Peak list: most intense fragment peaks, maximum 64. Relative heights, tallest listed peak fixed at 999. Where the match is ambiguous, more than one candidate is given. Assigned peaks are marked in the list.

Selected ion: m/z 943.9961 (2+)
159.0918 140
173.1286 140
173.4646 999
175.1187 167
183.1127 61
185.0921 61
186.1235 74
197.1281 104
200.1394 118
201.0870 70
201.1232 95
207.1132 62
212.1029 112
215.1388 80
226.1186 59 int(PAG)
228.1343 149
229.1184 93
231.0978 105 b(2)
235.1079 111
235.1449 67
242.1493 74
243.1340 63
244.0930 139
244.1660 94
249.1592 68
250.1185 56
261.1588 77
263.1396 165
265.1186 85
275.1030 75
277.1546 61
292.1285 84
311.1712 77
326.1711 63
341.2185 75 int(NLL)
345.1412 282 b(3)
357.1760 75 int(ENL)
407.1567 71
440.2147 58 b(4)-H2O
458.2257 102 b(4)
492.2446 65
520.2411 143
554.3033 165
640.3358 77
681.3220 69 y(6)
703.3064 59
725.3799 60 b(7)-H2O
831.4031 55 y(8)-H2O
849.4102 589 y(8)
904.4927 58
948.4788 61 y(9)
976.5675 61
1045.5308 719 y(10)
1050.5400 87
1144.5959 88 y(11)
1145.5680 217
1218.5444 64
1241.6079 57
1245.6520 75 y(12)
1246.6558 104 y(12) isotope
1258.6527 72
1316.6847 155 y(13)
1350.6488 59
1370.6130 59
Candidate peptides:
1) TENLLATVPVPAGTNFDK	0.99
Theoretical neutral mass: 1885.9785 Da
Precursor error: -0.5 ppm
Precursor neutral mass: 1885.978 Da

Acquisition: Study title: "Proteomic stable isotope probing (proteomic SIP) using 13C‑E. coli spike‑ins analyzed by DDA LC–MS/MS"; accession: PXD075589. The protein sample was treated with trypsin for digestion. Data were collected with HCD fragmentation on Orbitrap Fusion.